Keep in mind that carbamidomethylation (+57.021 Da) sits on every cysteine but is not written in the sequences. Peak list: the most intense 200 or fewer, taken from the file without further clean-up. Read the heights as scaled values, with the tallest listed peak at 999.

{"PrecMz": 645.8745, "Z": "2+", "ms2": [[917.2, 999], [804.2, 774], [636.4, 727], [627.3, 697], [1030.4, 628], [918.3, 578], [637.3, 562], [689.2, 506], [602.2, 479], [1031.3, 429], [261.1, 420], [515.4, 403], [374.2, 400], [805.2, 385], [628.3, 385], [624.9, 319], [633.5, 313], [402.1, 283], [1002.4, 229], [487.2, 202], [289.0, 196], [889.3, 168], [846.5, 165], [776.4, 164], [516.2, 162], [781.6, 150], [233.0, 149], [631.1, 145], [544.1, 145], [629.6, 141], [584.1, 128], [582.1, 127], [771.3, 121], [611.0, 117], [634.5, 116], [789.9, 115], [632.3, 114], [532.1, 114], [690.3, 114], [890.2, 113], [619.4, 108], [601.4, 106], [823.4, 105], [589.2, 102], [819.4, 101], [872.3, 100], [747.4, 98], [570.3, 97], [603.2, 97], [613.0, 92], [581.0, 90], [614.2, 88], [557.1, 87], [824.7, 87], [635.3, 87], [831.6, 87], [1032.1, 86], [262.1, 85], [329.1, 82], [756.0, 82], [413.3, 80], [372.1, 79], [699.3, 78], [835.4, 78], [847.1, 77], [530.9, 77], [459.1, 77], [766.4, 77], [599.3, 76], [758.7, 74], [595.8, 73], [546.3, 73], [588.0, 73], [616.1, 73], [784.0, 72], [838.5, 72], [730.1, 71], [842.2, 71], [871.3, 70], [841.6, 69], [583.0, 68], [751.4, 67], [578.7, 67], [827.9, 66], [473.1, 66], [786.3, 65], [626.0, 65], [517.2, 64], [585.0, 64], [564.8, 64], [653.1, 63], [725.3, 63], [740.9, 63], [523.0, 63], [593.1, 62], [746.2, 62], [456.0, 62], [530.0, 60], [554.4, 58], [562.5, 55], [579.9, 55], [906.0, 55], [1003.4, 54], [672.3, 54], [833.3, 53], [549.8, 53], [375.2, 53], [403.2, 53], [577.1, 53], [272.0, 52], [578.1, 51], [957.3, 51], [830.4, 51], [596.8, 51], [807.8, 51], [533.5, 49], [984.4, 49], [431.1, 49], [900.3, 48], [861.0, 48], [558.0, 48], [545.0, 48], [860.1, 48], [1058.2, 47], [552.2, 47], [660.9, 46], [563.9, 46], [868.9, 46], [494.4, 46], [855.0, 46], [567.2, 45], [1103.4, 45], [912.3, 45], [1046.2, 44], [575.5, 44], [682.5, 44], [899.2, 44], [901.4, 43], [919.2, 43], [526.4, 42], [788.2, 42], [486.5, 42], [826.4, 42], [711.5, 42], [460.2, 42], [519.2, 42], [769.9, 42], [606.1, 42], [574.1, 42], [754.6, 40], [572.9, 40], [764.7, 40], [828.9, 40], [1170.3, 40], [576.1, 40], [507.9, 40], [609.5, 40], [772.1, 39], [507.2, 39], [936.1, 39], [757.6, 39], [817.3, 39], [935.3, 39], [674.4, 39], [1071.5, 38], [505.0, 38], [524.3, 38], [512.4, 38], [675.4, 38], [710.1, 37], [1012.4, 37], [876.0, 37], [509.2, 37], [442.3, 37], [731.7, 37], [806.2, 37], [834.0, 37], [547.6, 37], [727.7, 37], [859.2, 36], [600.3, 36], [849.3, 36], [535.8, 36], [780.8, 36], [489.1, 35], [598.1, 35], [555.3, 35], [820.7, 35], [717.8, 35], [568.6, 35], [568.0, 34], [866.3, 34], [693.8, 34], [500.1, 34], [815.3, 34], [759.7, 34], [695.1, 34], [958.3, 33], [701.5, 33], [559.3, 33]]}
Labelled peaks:
y8: 917.2
y7: 804.2
prec-18^2+: 636.4
y9: 1030.4
y8 iso1: 918.3
y6: 689.2
y5: 602.2
y9 iso1: 1031.3
b2: 261.1
b3: 374.2
y7 iso1: 805.2
y3: 402.1
b9: 1002.4
b4: 487.2
y2: 289.0
b8: 889.3
b7: 776.4
a2: 233.0
b5-18: 584.1
y6 iso1: 690.3
b8 iso1: 890.2
y10^2+: 589.2
y5 iso1: 603.2
b5-18 iso1: 585.0
b9 iso1: 1003.4
b3 iso1: 375.2
y3 iso1: 403.2
y9-18: 1012.4
Potential peptides:
  LFILDSSLINR | 99%
Precursor error: +0.1 ppm; Intensity explained: 40%; Source protein: CYTH domain-containing protein (KP509_10G052700, A0A8T2TVY9); Observed mass: 1289.734 Da

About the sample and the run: Sample source (organism): Ceratopteris richardii. Cleavage enzyme: trypsin. The instrument used was Orbitrap Fusion. Low-resolution MS/MS; allow 0.5 m/z on fragment masses.